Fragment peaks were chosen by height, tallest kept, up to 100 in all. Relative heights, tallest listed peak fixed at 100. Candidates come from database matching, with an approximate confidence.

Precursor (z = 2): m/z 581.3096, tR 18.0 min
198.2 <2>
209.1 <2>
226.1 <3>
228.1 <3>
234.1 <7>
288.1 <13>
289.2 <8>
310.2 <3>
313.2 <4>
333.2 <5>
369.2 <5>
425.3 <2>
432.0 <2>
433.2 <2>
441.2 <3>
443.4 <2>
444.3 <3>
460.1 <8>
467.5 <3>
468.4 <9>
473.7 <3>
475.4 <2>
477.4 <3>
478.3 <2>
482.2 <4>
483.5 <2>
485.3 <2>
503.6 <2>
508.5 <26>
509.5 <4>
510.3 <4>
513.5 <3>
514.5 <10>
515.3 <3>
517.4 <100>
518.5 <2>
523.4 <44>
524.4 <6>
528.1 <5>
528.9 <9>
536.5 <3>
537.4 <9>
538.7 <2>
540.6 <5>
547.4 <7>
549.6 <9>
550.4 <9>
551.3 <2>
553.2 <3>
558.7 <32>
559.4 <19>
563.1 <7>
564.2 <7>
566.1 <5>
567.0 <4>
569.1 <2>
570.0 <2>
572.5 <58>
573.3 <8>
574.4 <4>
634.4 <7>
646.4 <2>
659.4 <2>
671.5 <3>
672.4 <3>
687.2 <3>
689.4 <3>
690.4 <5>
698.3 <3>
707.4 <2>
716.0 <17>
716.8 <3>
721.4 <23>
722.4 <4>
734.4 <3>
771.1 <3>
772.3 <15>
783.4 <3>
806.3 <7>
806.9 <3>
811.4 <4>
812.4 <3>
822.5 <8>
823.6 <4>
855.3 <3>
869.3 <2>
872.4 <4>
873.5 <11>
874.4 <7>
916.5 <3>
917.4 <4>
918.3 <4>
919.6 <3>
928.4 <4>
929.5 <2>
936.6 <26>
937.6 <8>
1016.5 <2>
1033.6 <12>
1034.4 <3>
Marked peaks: 234.1 = y2 +SK | 333.2 = y3 +V | 547.4 = y5 +TI | 634.4 = y6 +S | 721.4 = y7 +S | 822.5 = y8 +T | 936.6 = y9 +N | 1033.6 = y10 +P | 517.4 = y10²⁺ | 226.1 = b2 +[Carbamidomethyl]-AP | 441.2 = b4 +NT | 928.4 = b9 | 508.5 = y10-H2O²⁺ | 510.3 = b5-H2O | 811.4 = b8-H2O | 198.2 = a2 | 572.5 = p-H2O²⁺ | 722.4 = y7 13C | 823.6 = y8 13C | 929.5 = b9 13C | 937.6 = y9 13C | 1034.4 = y10 13C
Candidate sequences:
1) [Carbamidomethyl]-APNTSSTIVSK | 0.75

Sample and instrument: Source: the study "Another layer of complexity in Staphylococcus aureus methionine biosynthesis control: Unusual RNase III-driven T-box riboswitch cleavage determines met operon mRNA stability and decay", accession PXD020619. Sample origin: Staphylococcus aureus subsp. aureus str. Newman. Recorded for this sample: strain: Newman; material: cells; medium: chemically defined medium without methionine; treatment: methionine addition after methionine deprivation; dose: 10 mM methionine; time: 240 min after methionine addition; method: Orbitrap Elite, label-free. The sample was digested using trypsin. Dissociation method: CID. Fragment tolerance: 0.5 m/z.